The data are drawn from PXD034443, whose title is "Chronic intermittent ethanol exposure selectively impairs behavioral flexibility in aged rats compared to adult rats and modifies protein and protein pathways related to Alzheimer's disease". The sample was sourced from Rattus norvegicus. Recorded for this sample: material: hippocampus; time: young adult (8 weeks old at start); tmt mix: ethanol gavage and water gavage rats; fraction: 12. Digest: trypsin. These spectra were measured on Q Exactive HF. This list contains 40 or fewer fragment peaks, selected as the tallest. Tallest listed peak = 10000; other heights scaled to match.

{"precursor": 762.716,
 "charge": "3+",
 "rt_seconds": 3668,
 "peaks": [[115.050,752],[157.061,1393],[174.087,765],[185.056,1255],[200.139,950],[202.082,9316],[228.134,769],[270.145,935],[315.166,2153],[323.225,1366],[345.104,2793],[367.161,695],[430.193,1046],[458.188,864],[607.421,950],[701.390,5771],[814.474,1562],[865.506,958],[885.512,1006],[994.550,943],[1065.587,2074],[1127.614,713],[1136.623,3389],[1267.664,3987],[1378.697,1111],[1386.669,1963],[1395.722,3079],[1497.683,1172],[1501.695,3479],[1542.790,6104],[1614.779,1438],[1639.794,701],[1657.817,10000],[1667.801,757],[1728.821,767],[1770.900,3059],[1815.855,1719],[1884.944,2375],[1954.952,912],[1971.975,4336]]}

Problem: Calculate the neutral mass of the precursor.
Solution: Take the m/z, subtract 1.00728, multiply what remains by 3, and you get 2285.126 Da.

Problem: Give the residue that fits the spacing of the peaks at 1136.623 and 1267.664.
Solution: That is a gap of 131.041, so it matches methionine (M) (residue mass 131.040).

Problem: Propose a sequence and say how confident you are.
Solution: SNLSNIDFQMAAEEEK(tmtpro)R
Match probability: 99%
Other contenders: none

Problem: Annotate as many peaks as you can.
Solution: 174.087 (a2); 185.056 (b2-NH3); 200.139 (internal NL-CO); 202.082 (b2); 228.134 (internal NL); 315.166 (b3); 430.193 (internal SNID); 607.421 (y2); 865.506 (y4); 994.550 (y5); 1065.587 (y6); 1136.623 (y7); 1267.664 (y8); 1378.697 (y9-NH3); 1395.722 (y9); 1542.790 (y10); 1639.794 (y11-H2O); 1657.817 (y11); 1770.900 (y12); 1884.944 (y13); 1954.952 (y14-NH3); 1971.975 (y14)